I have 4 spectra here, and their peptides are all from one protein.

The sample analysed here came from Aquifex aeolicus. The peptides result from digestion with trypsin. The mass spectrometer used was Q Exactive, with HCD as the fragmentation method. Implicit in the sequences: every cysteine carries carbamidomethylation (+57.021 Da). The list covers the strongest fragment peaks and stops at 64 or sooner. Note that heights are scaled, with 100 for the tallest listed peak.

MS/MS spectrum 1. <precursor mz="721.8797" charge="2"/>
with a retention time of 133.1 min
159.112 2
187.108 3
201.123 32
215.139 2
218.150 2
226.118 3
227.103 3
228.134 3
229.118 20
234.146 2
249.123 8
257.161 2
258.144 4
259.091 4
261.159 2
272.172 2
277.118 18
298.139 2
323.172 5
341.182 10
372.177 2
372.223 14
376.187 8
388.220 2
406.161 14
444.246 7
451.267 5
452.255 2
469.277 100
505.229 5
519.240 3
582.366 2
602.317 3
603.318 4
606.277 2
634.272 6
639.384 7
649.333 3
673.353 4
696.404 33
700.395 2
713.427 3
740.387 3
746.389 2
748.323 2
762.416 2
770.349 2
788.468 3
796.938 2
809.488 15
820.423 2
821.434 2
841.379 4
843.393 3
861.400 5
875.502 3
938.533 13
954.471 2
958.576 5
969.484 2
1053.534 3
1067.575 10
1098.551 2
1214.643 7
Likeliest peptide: DIFEELGGLPPQK (prob. 99%)
What each peak is:
m/z 469.277: y(4)
m/z 696.404: y(7)
m/z 201.123: a(2)
m/z 229.118: b(2)
m/z 277.118: int. FE
m/z 809.488: y(8)
m/z 406.161: int. FEE
m/z 372.223: y(3)
m/z 938.533: y(9)
m/z 1067.575: y(10)
m/z 249.123: int. FE-CO
m/z 376.187: b(3)
m/z 1214.643: y(11)
m/z 639.384: y(6)
m/z 634.272: b(5)
m/z 451.267: y(4)-H2O
m/z 323.172: int. PPQ
m/z 505.229: b(4)
m/z 861.400: b(8)
m/z 259.091: int. EE
m/z 258.144: y(2)-NH3
m/z 228.134: int. LGG
m/z 1053.534: b(10)-H2O
m/z 226.118: int. PQ
m/z 843.393: b(8)-H2O
m/z 582.366: y(5)
m/z 452.255: y(4)-NH3
m/z 372.177: int. EEL
m/z 257.161: y(2)-H2O
m/z 606.277: a(5)
m/z 261.159: int. IF
Likely also present: ENTDDVYAGVEFFAGTPEAK, charge 3, m/z 720.66; its peaks: y(2) 218.150, y(4) 444.246, y(6) 602.317, y(7) 673.353, y(8) 820.423

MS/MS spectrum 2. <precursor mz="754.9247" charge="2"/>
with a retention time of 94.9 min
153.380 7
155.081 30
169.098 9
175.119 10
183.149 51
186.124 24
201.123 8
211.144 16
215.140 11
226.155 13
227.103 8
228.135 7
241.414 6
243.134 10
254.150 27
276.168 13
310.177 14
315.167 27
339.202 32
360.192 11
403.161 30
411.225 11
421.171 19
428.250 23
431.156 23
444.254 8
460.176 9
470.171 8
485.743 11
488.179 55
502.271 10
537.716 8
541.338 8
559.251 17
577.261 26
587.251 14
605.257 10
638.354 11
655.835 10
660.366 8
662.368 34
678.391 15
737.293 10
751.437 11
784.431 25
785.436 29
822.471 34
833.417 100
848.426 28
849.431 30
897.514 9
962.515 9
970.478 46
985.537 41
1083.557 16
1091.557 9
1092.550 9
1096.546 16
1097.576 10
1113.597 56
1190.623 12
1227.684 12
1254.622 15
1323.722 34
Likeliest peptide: GKPIQYALNLTYK (prob. 99%)
What each peak is:
m/z 1113.597: y(9)
m/z 985.537: b(9)
m/z 662.368: y(11) 2+
m/z 1323.722: y(11)
m/z 822.471: y(7)
m/z 339.202: int. PIQ
m/z 186.124: b(2)
m/z 310.177: y(2)
m/z 638.354: y(5)
m/z 411.225: y(3)
m/z 751.437: y(6)
m/z 502.271: int. PIQY
m/z 169.098: b(2)-NH3
Likely also present: TVNLLHPSPFETR, charge 2, m/z 755.90; its peaks: y(1) 175.119, b(2) 201.123, y(2) 276.168, b(3) 315.167, b(4) 428.250, b(5) 541.338, b(6) 678.391, y(7) 833.417, y(8) 970.478, y(9) 1083.557

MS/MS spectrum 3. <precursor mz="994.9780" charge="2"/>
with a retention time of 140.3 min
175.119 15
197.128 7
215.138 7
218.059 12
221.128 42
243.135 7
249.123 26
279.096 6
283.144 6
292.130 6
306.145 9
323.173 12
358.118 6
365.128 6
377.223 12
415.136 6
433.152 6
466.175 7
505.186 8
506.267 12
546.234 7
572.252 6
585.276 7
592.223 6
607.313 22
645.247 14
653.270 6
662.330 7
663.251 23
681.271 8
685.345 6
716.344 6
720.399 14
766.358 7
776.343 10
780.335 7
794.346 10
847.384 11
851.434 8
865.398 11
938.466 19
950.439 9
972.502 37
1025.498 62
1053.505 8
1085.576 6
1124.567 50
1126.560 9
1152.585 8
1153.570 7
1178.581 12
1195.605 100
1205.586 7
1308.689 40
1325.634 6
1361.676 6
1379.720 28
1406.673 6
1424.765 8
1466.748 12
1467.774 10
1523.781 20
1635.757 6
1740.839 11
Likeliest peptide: TFGCGSAIAVSSMLTEMVK (prob. 99%)
What each peak is:
m/z 1195.605: y(11)
m/z 1025.498: y(9)
m/z 1124.567: y(10)
m/z 221.128: a(2)
m/z 1308.689: y(12)
m/z 1379.720: y(13)
m/z 249.123: b(2)
m/z 663.251: b(7)-H2O
m/z 607.313: y(5)
m/z 1523.781: y(15)
m/z 938.466: y(8)
m/z 720.399: y(6)
m/z 218.059: int. GC
m/z 506.267: y(4)
m/z 377.223: y(3)
m/z 1466.748: y(14)
m/z 1178.581: y(11)-NH3
m/z 1740.839: y(17)
m/z 865.398: b(9)
m/z 847.384: b(9)-H2O
m/z 794.346: b(8)
m/z 776.343: b(8)-H2O
m/z 306.145: b(3)
m/z 851.434: y(7)
m/z 681.271: b(7)
m/z 505.186: b(5)-H2O
m/z 766.358: a(8)
m/z 215.138: int. LT
m/z 197.128: int. LT-H2O
m/z 466.175: b(4)
m/z 365.128: int. FGC
m/z 653.270: a(7)
m/z 592.223: b(6)-H2O

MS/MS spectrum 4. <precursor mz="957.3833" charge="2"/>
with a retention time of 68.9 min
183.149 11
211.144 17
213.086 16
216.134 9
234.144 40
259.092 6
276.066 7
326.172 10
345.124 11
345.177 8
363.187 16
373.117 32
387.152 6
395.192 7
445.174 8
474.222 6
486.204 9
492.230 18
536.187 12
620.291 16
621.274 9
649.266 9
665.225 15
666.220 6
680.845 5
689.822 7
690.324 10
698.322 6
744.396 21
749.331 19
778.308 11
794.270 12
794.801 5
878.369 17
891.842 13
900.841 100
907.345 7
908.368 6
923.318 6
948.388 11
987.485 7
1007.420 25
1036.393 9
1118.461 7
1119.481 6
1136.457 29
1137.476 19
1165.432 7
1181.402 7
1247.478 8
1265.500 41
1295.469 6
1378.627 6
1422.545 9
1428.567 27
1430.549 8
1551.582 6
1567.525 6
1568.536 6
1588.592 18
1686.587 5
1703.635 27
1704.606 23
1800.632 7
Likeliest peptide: IPDCYEEEEEQEESK (prob. 99%)
What each peak is:
m/z 900.841: y(14) 2+
m/z 1265.500: y(10)
m/z 234.144: y(2)
m/z 373.117: int. PDC
m/z 1136.457: y(9)
m/z 1428.567: y(11)
m/z 1703.635: y(13)
m/z 1007.420: y(8)
m/z 749.331: y(6)
m/z 1588.592: y(12)
m/z 492.230: y(4)
m/z 878.369: y(7)
m/z 211.144: b(2)
m/z 620.291: y(5)
m/z 213.086: int. PD
m/z 363.187: y(3)
m/z 665.225: int. PDCYE
m/z 891.842: y(14)-H2O 2+
m/z 794.270: int. PDCYEE
m/z 948.388: precursor-H2O 2+
m/z 778.308: b(6)
m/z 183.149: a(2)
m/z 326.172: b(3)
m/z 486.204: b(4)
m/z 1036.393: b(8)
m/z 621.274: a(5)
m/z 1422.545: b(11)
m/z 649.266: b(5)
m/z 216.134: y(2)-H2O
m/z 345.177: y(3)-H2O
m/z 1247.478: y(10)-H2O
m/z 907.345: b(7)
m/z 276.066: int. DC
m/z 1165.432: b(9)
m/z 1551.582: b(12)
m/z 259.092: int. EE
m/z 387.152: int. EEQ
m/z 474.222: y(4)-H2O
m/z 1686.587: y(13)-NH3
m/z 794.801: y(12) 2+

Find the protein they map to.
Iron-sulfur cluster assembly scaffold protein IscU (iscU, O67045).

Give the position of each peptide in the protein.
TFGCGSAIAVSSMLTEMVK (60-78), GKPIQYALNLTYK (79-91), DIFEELGGLPPQK (92-104), IPDCYEEEEEQEESK (135-149).

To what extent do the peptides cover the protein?
60 of 157 residues; coverage 38%.